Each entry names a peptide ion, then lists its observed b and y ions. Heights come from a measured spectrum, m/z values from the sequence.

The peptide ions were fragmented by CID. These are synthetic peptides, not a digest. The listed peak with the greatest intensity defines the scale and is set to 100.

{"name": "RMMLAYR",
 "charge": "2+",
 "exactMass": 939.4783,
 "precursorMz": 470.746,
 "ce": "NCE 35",
 "peakList": {"766.37": [100, "b6+"],"603.31": [91, "b5+"],"784.38": [75, "y6+"],"175.12": [47, "y1+"],"653.34": [41, "y5+"],"532.27": [20, "b4+"],"419.19": [12, "b3+"],"522.30": [12, "y4+"],"409.22": [9, "y3+"],"338.18": [7, "y2+"],"383.69": [5, "b6++"],"392.70": [4, "y6++"],"288.15": [3, "b2+"],"261.66": [2, "y4++"],"302.16": [1, "b5++"],"327.18": [1, "y5++"]}}

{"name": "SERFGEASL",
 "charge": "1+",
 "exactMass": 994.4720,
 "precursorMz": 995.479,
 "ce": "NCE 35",
 "peakList": {"706.32": [100, "b6+"],"779.40": [100, "y7+"],"864.38": [24, "b8+"],"373.18": [17, "b3+"],"777.35": [15, "b7+"],"577.27": [13, "b5+"],"520.25": [4, "b4+"],"908.45": [4, "y8+"],"623.30": [3, "y6+"],"476.24": [1, "y5+"]}}

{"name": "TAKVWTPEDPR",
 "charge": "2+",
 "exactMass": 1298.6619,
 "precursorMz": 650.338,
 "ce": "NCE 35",
 "peakList": {"1028.50": [100, "b9+"],"272.17": [75, "y2+"],"900.42": [23, "y7+"],"400.26": [12, "b4+"],"613.29": [12, "y5+"],"586.33": [11, "b5+"],"999.49": [10, "y8+"],"714.34": [9, "y6+"],"687.38": [8, "b6+"],"301.19": [3, "b3+"],"564.30": [3, "y9++"],"913.48": [2, "b8+"],"563.28": [1, "b10++"]}}

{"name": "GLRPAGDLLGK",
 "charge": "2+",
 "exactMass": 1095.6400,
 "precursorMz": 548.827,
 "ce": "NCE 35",
 "peakList": {"667.35": [100, "b7+"],"893.52": [83, "b9+"],"430.30": [65, "y4+"],"780.44": [42, "b8+"],"204.13": [36, "y2+"],"950.54": [36, "b10+"],"770.44": [30, "y8+"],"327.21": [17, "b3+"],"317.22": [16, "y3+"],"520.32": [9, "y10++"],"390.72": [8, "b8++"],"447.26": [7, "b9++"],"475.77": [5, "b10++"],"463.77": [4, "y9++"],"495.30": [3, "b5+"],"602.35": [3, "y6+"],"424.27": [2, "b4+"],"385.72": [1, "y8++"],"673.39": [1, "y7+"]}}

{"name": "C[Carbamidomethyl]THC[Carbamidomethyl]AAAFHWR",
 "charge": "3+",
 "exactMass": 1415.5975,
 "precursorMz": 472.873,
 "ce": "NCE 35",
 "peakList": {"578.27": [100, "y9++"],"498.26": [39, "y3+"],"509.74": [34, "y8++"],"361.20": [30, "y2+"],"645.33": [24, "y4+"],"249.63": [23, "y3++"],"323.17": [23, "y4++"],"701.25": [19, "b6+"],"772.29": [19, "b7+"],"716.36": [17, "y5+"],"358.68": [15, "y5++"],"386.65": [13, "b7++"],"175.12": [11, "y1+"],"394.20": [11, "y6++"],"429.72": [11, "y7++"],"460.18": [11, "b8++"],"528.71": [10, "b9++"],"919.35": [10, "b8+"],"399.14": [9, "b3+"],"787.40": [9, "y6+"],"630.21": [7, "b5+"],"262.09": [6, "b2+"],"351.13": [6, "b6++"],"621.75": [6, "b10++"],"559.18": [5, "b4+"],"628.79": [5, "y10++"],"315.61": [4, "b5++"],"200.08": [2, "b3++"],"280.09": [2, "b4++"],"858.44": [2, "y7+"],"1018.47": [1, "y8+"]}}

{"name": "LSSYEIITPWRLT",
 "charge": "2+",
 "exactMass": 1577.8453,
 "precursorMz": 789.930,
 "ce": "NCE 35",
 "peakList": {"672.38": [100, "y5+"],"773.43": [81, "y6+"],"673.86": [46, "b11++"],"886.51": [44, "y7+"],"730.40": [32, "b12++"],"693.35": [23, "b6+"],"907.48": [18, "b8+"],"999.60": [18, "y8+"],"806.43": [17, "b7+"],"580.26": [9, "b5+"],"1128.64": [8, "y9+"],"1346.71": [6, "b11+"],"389.25": [4, "y3+"],"1190.61": [3, "b10+"],"575.33": [2, "y4+"],"689.87": [2, "y11++"],"1378.74": [2, "y11+"],"1291.70": [1, "y10+"]}}